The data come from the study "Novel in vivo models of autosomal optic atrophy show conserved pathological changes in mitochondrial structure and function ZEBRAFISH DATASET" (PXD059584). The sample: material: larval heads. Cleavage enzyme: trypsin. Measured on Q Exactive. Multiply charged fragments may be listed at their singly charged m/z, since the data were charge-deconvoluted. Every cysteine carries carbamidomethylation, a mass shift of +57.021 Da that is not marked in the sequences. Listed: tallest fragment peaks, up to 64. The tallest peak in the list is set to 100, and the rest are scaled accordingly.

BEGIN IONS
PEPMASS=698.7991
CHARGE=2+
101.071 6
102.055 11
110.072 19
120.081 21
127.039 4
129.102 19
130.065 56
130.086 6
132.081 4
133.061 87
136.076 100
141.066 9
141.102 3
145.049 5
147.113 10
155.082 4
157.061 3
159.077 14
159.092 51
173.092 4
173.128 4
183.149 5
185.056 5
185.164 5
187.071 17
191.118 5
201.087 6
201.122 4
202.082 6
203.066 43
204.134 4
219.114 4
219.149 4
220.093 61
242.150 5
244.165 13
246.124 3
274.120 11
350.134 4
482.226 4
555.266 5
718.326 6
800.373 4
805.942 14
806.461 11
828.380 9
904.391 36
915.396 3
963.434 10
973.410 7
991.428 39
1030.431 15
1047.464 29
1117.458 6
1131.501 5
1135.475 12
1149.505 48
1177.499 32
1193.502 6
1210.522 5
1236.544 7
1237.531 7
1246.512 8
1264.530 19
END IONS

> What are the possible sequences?
GEYPRWDSWSN (confidence 0.99)

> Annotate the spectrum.
102.055 Imm-E, 133.061 y1, 136.076 Imm-Y, 159.077 a2, 159.092 Imm-W, 187.071 b2, 202.082 y2-H2O, 203.066 y2-NH3, 220.093 y2, 246.124 internal SW-CO, 274.120 internal SW, 350.134 b3, 555.266 internal PRWD, 828.380 internal PRWDSW, 904.391 b7, 963.434 a8, 973.410 b8-H2O, 991.428 b8, 1030.431 y8-NH3, 1047.464 y8, 1149.505 a9, 1177.499 b9, 1193.502 y9-NH3, 1210.522 y9, 1236.544 a10, 1246.512 b10-H2O, 1264.530 b10

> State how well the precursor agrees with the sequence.
Theoretical m/z = 698.7995, thus error = -0.5 ppm.